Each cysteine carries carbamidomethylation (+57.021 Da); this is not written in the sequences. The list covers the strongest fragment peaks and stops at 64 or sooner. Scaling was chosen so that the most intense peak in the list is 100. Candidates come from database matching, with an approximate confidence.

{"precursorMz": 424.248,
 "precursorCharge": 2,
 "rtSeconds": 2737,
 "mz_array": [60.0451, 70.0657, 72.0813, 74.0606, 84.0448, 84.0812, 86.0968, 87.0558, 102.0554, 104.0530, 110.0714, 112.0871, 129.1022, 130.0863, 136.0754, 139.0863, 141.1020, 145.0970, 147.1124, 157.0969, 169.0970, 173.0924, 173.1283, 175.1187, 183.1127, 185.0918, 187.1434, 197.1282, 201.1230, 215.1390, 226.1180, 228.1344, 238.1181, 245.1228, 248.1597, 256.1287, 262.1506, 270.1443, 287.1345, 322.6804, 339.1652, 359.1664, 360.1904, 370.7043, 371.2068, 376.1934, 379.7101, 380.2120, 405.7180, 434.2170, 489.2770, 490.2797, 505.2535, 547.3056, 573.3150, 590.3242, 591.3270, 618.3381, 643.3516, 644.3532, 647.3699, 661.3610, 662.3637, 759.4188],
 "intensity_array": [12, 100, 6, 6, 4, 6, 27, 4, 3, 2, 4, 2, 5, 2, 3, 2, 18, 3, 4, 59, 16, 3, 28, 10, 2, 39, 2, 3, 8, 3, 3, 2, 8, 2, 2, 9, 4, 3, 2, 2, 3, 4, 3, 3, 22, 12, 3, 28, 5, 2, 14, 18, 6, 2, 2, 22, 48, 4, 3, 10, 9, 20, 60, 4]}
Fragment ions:
60.0451 → a1
74.0606 → imm. T
84.0812 → imm. K-NH3
86.0968 → imm. L/I
87.0558 → imm. N
129.1022 → y1-H2O
130.0863 → y1-NH3
147.1124 → y1
173.1283 → a2
183.1127 → b2-H2O
201.1230 → b2
248.1597 → y2
647.3699 → y6
Putative peptide: SITANLTK
Certainty: 90%
Explained intensity: 16% | Bonds covered: 3 of 7 | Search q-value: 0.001 | Organism: Mus musculus | Observed mass: 846.481 Da

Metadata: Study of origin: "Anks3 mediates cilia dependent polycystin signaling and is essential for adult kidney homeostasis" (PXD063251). Source species: Mus musculus. Experimental condition: strain: Pkd1 flox/flox; Pax8rtTA; TetOCre; material: primary kidney cell culture; extract: anti-Anks3 immunoprecipitate, 75 kDa gel band. enzyme=trypsin. Data acquired on Q Exactive Plus.